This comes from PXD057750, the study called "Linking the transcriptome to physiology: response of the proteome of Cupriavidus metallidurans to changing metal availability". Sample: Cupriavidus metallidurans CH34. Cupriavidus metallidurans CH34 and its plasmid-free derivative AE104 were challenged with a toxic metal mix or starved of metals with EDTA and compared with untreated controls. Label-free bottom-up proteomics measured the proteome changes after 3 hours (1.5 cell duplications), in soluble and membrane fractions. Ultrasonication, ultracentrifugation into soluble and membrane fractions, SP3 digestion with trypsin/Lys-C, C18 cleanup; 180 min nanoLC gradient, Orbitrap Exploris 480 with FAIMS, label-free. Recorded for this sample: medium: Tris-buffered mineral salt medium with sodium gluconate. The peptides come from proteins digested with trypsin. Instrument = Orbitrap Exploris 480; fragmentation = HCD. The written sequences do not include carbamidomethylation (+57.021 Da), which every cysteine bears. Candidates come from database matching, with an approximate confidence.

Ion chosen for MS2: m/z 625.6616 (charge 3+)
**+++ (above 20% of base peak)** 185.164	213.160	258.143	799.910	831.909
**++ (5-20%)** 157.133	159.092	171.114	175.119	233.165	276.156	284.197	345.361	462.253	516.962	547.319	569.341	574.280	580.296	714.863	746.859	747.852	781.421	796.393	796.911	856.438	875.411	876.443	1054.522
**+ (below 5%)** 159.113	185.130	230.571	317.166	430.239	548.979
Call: VIAVLERPDSWM(ox)SVEK
Certainty: strong, 90%
Close rivals: none in contention
PTMs: oxidation on M12
Share of listed intensity explained: 70%
Bonds covered: 5 of 15
Protein match: Penicillin amidase (Peptidase S45) (Rmet_5635, Q1LBI2)
Location: 648-663
Order not shown by the fragments: V1-I2, L5-M12, S13-V14, E15-K16
Explained peaks:
185.16,a2+
213.16,b2+
799.91,y14-CH4SO++
831.91,y14++
258.14,y2-H2O+
284.20,b3+
276.16,y2+
171.11,int. AV
746.86,y12++
796.39,y13++
714.86,y12-CH4SO++
159.09,immonium W
157.13,int. IA-CO
462.25,y4+
185.13,int. IA